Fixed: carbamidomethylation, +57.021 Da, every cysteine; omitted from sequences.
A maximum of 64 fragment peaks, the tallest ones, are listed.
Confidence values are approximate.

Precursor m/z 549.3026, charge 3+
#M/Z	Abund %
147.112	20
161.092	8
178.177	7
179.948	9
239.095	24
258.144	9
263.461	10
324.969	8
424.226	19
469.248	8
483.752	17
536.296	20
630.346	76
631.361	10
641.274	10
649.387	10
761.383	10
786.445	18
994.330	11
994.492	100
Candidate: RTIQSTVVMPALDSK 90%
Modified residues: none
Elemental formula: C70H124N20O23S
Theoretical neutral mass: 1644.8869 Da
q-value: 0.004
Protein match: Pinin/SDK/MemA protein domain-containing protein (pnn-1, Q95ZQ5)
Location: 125-139
Protein's organism: Caenorhabditis elegans
Measured neutral mass: 1644.886 Da
Residues the ladder does not order: R1-V7, P10-S14
Ion assignments: 147.112 (y1), 258.144 (y5-H2O++), 630.346 (y6), 761.383 (y7), 786.445 (b7)

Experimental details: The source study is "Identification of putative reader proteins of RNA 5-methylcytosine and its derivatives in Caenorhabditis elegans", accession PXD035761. The analysed material came from Caenorhabditis elegans. Sample details: material: whole worm lysate, RNA bait pulldown; time: gravid adult; medium: NGM plates with E. coli HB101. The proteins underwent trypsin digestion. Instrument of acquisition: Q Exactive. Fragments with a clear isotope pattern were recalculated as singly charged ions.